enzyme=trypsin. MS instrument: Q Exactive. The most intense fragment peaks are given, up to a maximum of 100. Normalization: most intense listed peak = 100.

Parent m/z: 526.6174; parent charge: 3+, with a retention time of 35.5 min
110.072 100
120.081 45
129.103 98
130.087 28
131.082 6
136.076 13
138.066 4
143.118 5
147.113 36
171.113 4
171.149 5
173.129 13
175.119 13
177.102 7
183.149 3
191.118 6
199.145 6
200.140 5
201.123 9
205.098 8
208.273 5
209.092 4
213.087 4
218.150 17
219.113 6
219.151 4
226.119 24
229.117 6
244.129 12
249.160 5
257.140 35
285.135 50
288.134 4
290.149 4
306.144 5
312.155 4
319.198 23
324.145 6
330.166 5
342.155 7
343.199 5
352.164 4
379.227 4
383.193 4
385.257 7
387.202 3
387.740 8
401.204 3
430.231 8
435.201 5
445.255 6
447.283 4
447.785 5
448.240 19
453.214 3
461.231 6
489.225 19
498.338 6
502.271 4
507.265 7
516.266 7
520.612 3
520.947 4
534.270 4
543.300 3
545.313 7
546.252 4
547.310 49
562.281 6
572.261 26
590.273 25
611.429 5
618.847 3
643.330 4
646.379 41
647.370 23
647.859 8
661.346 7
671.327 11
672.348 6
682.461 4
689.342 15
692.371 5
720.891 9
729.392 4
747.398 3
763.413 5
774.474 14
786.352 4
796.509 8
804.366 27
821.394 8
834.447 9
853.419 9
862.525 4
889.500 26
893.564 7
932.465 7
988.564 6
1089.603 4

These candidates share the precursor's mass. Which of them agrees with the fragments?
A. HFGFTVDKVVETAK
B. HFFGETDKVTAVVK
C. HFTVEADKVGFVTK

HFGFTVDKVVETAK (A). Compare the matched b and y ions: 22 for A, 7 for B and 3 for C.

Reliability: 99%
Identified fragments: 147.113 [y_1 +K] | 218.150 [y_2 +A] | 319.198 [y_3 +T] | 448.240 [y_4 +E] | 547.310 [y_5 +V] | 646.379 [y_6 +V] | 774.474 [y_7 +K] | 387.740 [y_7^2] | 889.500 [y_8 +D] | 445.255 [y_8^2] | 988.564 [y_9 +V] | 545.313 [y_10^2 +T] | 618.847 [y_11^2 +F] | 720.891 [y_13^2 +FG] | 285.135 [b_2 +HF] | 342.155 [b_3 +G] | 489.225 [b_4 +F] | 590.273 [b_5 +T] | 689.342 [b_6 +V] | 804.366 [b_7 +D] | 932.465 [b_8 +K] | 516.266 [b_9^2 +V] | 129.103 [y_1-18] | 130.087 [y_1-17] | 200.140 [y_2-18] | 201.123 [y_2-17] | 430.231 [y_4-18] | 379.227 [y_7-17^2] | 324.145 [b_3-18] | 572.261 [b_5-18] | 671.327 [b_6-18] | 786.352 [b_7-18] | 507.265 [b_9-18^2] | 257.140 [a_2] | 461.231 [a_4] | 562.281 [a_5] | 661.346 [a_6] | 520.612 [precursor-18^3] | 171.149 [VV-28 internal] | 177.102 [FG-28 internal] | 199.145 [VV internal] | 205.098 [FG internal] | 229.117 [VE internal] | 244.129 [DK internal] | 288.134 [GFT-18 internal] | 306.144 [GFT internal] | 312.155 [VET-18 internal] | 330.166 [VET internal] | 343.199 [VDK internal] | 352.164 [FGF internal] | 401.204 [VETA internal] | 453.214 [FGFT internal] | 110.072 [Imm-H] | 120.081 [Imm-F] | 520.947 [precursor-18^3 13C]